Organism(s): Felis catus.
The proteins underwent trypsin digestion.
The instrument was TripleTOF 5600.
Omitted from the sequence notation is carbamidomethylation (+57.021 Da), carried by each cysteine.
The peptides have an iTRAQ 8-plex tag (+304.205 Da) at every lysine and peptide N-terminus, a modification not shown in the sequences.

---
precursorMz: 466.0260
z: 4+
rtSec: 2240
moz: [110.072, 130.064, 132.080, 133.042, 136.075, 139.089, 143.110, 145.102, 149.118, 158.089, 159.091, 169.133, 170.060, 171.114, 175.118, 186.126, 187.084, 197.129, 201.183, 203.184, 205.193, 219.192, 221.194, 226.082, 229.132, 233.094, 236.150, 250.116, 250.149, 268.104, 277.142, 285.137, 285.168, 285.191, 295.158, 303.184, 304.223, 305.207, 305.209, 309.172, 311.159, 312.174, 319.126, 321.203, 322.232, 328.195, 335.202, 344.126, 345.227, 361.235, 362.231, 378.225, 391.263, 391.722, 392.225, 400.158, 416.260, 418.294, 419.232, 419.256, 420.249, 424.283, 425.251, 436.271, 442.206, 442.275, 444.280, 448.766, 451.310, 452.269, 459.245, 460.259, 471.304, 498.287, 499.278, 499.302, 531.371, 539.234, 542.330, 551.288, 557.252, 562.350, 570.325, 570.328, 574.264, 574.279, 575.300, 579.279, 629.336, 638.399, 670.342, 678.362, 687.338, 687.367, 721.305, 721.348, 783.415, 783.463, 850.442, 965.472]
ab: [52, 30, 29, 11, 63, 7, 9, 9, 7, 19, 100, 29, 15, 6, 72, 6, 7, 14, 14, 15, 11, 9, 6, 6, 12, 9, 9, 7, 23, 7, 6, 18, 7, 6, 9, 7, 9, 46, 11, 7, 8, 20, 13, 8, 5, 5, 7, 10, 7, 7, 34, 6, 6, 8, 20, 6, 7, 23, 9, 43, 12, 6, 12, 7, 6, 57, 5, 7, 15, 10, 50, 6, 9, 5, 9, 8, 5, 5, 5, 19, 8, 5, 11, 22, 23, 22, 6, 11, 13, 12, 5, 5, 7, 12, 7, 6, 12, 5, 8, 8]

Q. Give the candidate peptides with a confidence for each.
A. {"GHAVNLLDVPVPVAR": "very high"}

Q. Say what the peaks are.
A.
mz,ion
110.072,imm. H
158.089,y1-NH3
175.118,y1
229.132,y2-NH3
250.149,b2^2
328.195,y3-NH3
335.202,b4^2
345.227,y3
362.231,b1
392.225,b5^2
425.251,y4-NH3
442.275,y4
448.766,b6^2
471.304,a2
542.330,a3
570.328,b3
638.399,y6

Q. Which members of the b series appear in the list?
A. b1, b2, b3, b4, b5 and b6.